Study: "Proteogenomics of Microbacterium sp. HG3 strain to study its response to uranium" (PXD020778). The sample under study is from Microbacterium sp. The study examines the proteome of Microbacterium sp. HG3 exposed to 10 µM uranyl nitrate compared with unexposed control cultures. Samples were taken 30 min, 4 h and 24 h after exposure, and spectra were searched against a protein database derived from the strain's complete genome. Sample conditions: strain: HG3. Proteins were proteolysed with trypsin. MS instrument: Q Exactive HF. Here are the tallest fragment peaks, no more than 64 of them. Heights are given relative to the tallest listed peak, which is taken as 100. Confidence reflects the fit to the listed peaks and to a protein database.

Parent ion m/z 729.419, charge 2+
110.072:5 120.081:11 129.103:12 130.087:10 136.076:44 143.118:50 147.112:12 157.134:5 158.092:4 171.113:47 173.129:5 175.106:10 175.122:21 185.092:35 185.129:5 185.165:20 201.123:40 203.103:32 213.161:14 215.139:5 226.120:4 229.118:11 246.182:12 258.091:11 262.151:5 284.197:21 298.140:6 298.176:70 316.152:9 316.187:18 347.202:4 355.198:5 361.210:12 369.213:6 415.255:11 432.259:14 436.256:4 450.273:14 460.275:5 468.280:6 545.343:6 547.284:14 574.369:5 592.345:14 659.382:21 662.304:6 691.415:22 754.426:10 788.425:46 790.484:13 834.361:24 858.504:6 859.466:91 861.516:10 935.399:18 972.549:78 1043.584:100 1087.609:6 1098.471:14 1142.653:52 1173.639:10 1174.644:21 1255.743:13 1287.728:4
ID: TTIVALAENLGLSR (very high)
Elemental formula: C63H112N18O21
Backbone bonds with an ion: 11 of 13
Protein: Lrp/AsnC family transcriptional regulator (NMQ05_09290, A0ACD4B146)
Residues: 21-34
Order taken from the database: G11-L12
Peak assignments: 157.134 is int. AL-CO | 158.092 is y1-NH3 | 173.129 is int. LS-CO | 175.106 is a2 | 175.122 is y1 | 185.092 is b2-H2O | 185.129 is int. AL | 185.165 is int. IV-CO | 201.123 is int. LS | 203.103 is b2 | 213.161 is int. IV | 215.139 is int. TI | 262.151 is y2 | 298.176 is b3-H2O | 316.187 is b3 | 415.255 is b4 | 432.259 is y4 | 468.280 is b5-H2O | 545.343 is y5 | 659.382 is y6 | 788.425 is y7 | 859.466 is y8 | 972.549 is y9 | 1043.584 is y10 | 1142.653 is y11 | 1255.743 is y12
Probable co-eluting peptide: AVISDIDAVLVDVK, 2+, precursor 728.92. Ions: 147.112 is y1 | 171.113 is b2 | 246.182 is y2 | 284.197 is b3 | 361.210 is y3 | 460.275 is y4 | 1173.639 is y11